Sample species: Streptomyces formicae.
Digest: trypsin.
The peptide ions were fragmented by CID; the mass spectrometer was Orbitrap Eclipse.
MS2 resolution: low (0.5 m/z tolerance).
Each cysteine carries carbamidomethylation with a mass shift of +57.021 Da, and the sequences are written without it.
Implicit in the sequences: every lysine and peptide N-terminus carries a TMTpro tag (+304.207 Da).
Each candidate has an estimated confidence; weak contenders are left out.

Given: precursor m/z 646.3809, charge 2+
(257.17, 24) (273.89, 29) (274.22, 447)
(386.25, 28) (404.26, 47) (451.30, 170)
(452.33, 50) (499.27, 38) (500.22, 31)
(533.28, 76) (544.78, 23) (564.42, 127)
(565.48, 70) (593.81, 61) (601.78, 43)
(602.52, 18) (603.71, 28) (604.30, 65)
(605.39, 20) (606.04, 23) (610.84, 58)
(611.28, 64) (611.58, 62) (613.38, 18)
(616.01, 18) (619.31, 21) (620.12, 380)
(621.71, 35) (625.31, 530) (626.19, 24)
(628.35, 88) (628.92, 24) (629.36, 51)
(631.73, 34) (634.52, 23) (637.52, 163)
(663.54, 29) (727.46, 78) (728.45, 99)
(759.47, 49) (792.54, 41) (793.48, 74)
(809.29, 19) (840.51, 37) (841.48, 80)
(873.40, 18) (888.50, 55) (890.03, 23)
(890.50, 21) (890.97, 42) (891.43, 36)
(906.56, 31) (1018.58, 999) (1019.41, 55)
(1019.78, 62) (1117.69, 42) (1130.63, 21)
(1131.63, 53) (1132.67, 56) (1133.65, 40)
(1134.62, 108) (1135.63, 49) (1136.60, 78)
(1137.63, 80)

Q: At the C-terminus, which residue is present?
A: R, arginine.

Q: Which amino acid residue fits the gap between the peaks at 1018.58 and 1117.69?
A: The interval measures 99.11 and matches valine (V), residue mass 99.07.

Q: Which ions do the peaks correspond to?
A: 274.22 [y2 +VR], 759.47 [y7], 888.50 [y8 +E], 404.26 [b1 +V], 533.28 [b2 +E], 1018.58 [b7], 1117.69 [b8 +V], 257.17 [y2-NH3], 628.35 [b3-H2O or y6-H2O], 637.52 [parent-H2O²⁺], 1019.41 [b7+i]

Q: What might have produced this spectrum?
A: VELGSLDVR, probability 0.90

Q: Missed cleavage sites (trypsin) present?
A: Count: 0.

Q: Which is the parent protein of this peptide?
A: Methionine ABC transporter ATP-binding protein (KY5_3898, A0A291QBN6), residues 281 to 289.

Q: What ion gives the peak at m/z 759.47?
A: Peak m/z 759.47 -> y7: the last 7 residues (LGSLDVR), charge 1+.